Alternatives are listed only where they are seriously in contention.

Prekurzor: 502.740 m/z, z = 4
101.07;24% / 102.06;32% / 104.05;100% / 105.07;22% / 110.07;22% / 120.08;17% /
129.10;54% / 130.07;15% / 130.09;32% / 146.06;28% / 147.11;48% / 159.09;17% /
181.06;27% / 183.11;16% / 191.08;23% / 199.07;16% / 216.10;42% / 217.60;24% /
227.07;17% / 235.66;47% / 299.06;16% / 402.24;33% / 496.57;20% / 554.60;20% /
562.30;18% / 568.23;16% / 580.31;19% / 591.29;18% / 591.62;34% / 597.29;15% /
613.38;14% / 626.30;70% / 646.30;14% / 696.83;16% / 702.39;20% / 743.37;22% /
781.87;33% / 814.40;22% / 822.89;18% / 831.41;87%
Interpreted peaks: 147.11 -> y1 | 702.39 -> y6 | 781.87 -> y12++ | 831.41 -> y13++ | 554.60 -> y13+++ | 597.29 -> y14+++ | 626.30 -> y15+++ | 129.10 -> y1-H2O | 130.09 -> y1-NH3 | 814.40 -> y7-NH3 | 822.89 -> y13-NH3++ | 191.08 -> a2 | 216.10 -> internal SQ | 101.07 -> immonium Q | 102.06 -> immonium E | 104.05 -> immonium M | 159.09 -> immonium W
Interpretation: MSQVMREWEEAERQAK (probable)
Modifications: none | Chemical formula: C83H134N26O28S2 | Monoisotopic mass: 2006.9302 Da | Cleavages seen: 6 of 15 | Neutral mass: 2006.931 Da

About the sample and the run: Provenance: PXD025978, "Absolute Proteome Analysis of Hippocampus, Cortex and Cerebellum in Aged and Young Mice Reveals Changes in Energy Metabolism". The material is from Mus musculus. Conditions of this sample: strain: C57BL/10J; extract: SDS lysate, MED FASP LysC and trypsin digest. Protein cleavage by trypsin. The fragmentation method was HCD, and the measurements were made on Q Exactive HF.